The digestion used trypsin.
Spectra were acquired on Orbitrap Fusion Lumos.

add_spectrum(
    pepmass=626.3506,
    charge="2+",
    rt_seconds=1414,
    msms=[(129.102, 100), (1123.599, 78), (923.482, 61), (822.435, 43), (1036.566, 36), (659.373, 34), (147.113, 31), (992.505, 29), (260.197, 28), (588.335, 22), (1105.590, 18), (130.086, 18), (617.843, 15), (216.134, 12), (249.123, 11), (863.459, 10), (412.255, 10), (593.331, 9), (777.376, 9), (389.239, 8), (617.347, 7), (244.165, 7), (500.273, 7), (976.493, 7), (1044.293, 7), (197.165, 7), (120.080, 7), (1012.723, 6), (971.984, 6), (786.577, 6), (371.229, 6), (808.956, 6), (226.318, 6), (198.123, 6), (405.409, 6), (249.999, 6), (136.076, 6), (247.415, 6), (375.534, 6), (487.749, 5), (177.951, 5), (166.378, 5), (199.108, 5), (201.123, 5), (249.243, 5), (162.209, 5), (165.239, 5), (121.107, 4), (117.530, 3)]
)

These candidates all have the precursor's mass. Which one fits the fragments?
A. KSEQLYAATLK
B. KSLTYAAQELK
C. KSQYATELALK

Option B.

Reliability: near certain, 99%
Identified fragments: {"147.113": "y1", "260.197": "y2", "389.239": "y3", "588.335": "y5", "659.373": "y6", "822.435": "y7", "923.482": "y8", "1036.566": "y9", "1123.599": "y10", "216.134": "b2", "593.331": "b5", "863.459": "b8", "992.505": "b9", "1105.590": "b10", "129.102": "y1-H2O", "130.086": "y1-NH3", "371.229": "y3-H2O", "500.273": "y4-NH3", "198.123": "b2-H2O", "199.108": "b2-NH3", "412.255": "b4-H2O", "487.749": "b9-H2O 2+", "617.347": "prec-H2O 2+", "617.843": "prec-NH3 2+", "201.123": "SL internal", "136.076": "imm. Y"}